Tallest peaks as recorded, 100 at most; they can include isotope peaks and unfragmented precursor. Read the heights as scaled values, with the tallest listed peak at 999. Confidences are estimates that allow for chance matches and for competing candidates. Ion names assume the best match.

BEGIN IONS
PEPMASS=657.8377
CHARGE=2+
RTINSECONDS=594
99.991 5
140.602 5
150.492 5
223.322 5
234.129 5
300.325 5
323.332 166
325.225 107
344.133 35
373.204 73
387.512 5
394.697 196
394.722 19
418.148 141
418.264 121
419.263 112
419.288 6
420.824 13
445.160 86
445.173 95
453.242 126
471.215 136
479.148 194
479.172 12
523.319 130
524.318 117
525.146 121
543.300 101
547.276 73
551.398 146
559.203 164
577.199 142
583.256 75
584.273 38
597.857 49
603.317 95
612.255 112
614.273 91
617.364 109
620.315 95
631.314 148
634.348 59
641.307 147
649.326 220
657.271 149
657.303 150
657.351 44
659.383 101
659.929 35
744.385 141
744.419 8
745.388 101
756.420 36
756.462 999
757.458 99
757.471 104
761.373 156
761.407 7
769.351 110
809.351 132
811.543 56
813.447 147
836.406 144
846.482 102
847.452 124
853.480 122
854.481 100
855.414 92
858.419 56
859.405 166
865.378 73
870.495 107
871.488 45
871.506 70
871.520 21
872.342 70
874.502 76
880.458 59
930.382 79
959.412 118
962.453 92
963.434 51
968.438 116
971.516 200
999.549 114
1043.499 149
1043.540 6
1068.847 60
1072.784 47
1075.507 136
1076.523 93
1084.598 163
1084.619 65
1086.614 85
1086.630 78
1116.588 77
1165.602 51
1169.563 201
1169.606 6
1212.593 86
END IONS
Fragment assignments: 418.264 y4+ | 756.462 y7+ +PLQ | 870.495 y8+ +N | 999.549 y9+ +E | 445.173 b4+ | 559.203 b5+ +N | 769.351 b7+ +PL | 968.438 b9+ +QA | 853.480 y8-NH3+ | 649.326 p-NH3++ | 453.242 internal-NPLQ | 523.319 internal-PLQAL | 757.471 y7+ isotope | 854.481 y8-NH3+ isotope | 871.506 y8+ isotope
What it could be:
#1 [Carbamidomethyl]-GSNENPLQALSK (prob. 70%)
Observed mass: 1313.661 Da

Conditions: The sample was prepared from Mus musculus. The study asks which proteins interact with or lie close to the radial spoke 3 protein CFAP91 in mouse testis and sperm. Testis lysates from wild-type mice and from Cfap91 knockout mice rescued with a CFAP91-BioID2-3xFLAG transgene were immunoprecipitated with anti-FLAG. Sperm from the same genotypes were biotin-labelled and streptavidin pull-downs were analysed by LC-MS/MS. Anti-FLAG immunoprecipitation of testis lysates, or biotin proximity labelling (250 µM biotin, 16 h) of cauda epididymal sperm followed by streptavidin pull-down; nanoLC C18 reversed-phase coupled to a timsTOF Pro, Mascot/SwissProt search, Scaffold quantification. The protein sample was treated with trypsin for digestion.